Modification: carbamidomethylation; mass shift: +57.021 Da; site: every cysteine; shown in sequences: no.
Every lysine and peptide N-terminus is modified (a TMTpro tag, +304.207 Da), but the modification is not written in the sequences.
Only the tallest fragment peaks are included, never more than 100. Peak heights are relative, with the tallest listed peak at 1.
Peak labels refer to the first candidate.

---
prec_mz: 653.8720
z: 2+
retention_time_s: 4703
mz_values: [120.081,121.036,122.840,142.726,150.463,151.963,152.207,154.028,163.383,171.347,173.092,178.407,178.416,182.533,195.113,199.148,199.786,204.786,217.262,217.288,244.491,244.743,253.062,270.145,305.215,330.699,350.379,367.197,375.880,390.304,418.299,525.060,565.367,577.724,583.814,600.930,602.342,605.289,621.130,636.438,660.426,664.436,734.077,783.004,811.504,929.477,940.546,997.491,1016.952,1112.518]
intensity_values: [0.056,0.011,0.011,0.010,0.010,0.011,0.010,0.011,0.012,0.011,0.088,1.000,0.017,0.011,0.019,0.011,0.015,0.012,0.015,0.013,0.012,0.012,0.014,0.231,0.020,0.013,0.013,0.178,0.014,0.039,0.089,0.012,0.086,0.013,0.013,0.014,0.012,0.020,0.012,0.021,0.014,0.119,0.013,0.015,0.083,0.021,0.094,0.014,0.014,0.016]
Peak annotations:
120.081 → imm F
173.092 → y2
195.113 → int. PP
270.145 → y3
305.215 → cleaved tag
367.197 → y4
390.304 → a1
418.299 → b1
565.367 → b2
636.438 → a3
664.436 → b3
811.504 → b4
940.546 → b5
Top candidate: IFVFEPPPG [99%]
Modified residues: only the fixed ones; Molecular formula: C59[13C]7H96N10[15N]2O15; Monoisotopic mass: 1305.7294 Da; Share of listed intensity explained: 43%; Cleavages seen: 7 of 8; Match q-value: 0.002; Organism: Homo sapiens; Order not fixed by the main ion series: P8-G9

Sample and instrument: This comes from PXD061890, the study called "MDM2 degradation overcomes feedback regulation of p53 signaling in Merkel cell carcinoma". Species sampled: Homo sapiens. Digestion enzyme: trypsin. Precursors were fragmented using HCD; instrument: Orbitrap Fusion Lumos.